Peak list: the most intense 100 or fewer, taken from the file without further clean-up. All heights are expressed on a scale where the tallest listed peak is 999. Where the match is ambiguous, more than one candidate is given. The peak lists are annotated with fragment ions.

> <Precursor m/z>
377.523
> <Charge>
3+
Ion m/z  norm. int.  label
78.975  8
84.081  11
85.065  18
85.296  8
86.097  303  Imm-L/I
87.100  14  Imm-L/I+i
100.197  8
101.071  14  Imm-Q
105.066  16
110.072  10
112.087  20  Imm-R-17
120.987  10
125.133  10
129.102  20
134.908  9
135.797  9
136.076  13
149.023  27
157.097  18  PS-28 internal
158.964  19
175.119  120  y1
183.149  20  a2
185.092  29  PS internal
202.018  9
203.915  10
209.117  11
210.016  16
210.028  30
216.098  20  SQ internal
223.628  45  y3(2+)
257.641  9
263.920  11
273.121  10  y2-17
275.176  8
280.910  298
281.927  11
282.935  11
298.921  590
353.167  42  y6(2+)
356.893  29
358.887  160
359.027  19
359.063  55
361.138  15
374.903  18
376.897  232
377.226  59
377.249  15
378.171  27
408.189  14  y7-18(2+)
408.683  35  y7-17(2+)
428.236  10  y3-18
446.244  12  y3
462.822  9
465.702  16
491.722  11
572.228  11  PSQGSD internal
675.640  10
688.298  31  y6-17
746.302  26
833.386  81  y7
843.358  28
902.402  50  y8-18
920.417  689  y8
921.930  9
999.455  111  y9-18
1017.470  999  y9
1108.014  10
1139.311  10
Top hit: LPSQGSDRDR
Reliability: 99%
Calculated monoisotopic mass: 1129.5476 Da
Backbone bonds with an ion: 6 of 9
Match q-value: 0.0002
Protein: Uncharacterized protein (NCAV_1290, A0A2K5AS50)
Residues: 122-131
Organism: Candidatus Nitrosocaldus

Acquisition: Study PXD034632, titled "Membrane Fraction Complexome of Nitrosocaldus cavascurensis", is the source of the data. Organism(s): Candidatus Nitrosocaldus cavascurensis. Experimental condition: material: cell membrane fraction; medium: freshwater medium with 1 mM ammonium chloride and 1 mM pyruvate; setting: bioreactor batch culture at 68 °C, pH 7.0; extract: n-dodecyl-beta-D-maltoside solubilized membrane proteins, blue-native PAGE gel bands. Digestion protease: trypsin. The mass spectrometer was Q Exactive HF. The peak lists were processed by MaxQuant, which moves fragments of known charge to their 1+ m/z.